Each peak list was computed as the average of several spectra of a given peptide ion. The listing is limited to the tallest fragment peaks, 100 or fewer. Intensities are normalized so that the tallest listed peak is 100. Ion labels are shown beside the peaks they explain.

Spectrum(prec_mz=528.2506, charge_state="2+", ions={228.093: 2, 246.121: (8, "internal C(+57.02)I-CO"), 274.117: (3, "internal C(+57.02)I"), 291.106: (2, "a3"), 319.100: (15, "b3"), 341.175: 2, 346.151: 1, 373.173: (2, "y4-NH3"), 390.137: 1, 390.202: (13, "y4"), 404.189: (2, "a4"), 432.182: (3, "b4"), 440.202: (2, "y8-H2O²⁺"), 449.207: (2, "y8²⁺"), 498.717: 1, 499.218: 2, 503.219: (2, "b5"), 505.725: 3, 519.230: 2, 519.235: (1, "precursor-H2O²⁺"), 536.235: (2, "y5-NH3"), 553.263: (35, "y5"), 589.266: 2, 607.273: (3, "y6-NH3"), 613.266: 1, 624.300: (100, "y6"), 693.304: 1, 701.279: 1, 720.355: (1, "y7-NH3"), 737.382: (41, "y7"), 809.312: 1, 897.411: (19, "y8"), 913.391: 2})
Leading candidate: SAC(+57.02)IAYGSAR
Confidence: very high
Calculated mass: 1054.4866 Da | Share of listed intensity explained: 92% | Residues the ladder does not order: S1-A2, G7-R10

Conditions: The sample originates from Zea mays. The method of fragmentation was CID.